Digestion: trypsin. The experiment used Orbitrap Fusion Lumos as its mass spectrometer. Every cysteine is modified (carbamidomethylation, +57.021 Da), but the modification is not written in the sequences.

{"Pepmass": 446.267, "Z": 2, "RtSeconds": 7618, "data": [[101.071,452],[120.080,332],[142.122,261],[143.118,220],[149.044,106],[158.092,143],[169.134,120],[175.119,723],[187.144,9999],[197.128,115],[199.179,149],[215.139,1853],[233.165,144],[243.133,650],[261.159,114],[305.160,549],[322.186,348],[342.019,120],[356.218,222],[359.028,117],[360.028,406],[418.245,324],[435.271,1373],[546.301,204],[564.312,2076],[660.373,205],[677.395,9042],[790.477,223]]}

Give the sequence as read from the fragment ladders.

The precursor has m/z 446.267 and charge 2+, which gives a neutral mass of 890.519 Da.

y ladder from the C-terminus, baseline water + proton = 19.018:
y1 175.119: +156.101 = R
y2 322.186: +147.067 = F
y3 435.271: +113.085 = L/I
y4 564.312: +129.041 = E
y5 677.395: +113.083 = L/I
y6 790.477: +113.082 = L/I
The last y ion falls 101.05 short of MH+, which corresponds to T

The matched peptide reads TILELFR and has a calculated mass of 890.523 Da. Caveat: nothing in these steps tells L from I.

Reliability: secure, 99%
Identified fragments:
120.080,imm. F
158.092,y1-NH3+
175.119,y1+
187.144,a2+
197.128,b2-H2O+
215.139,b2+
233.165,int(LF-CO)
243.133,int(LE)
261.159,int(LF)
305.160,y2-NH3+
322.186,y2+
356.218,int(ILE)
418.245,y3-NH3+
435.271,y3+
546.301,y4-H2O+
564.312,y4+
660.373,y5-NH3+
677.395,y5+
790.477,y6+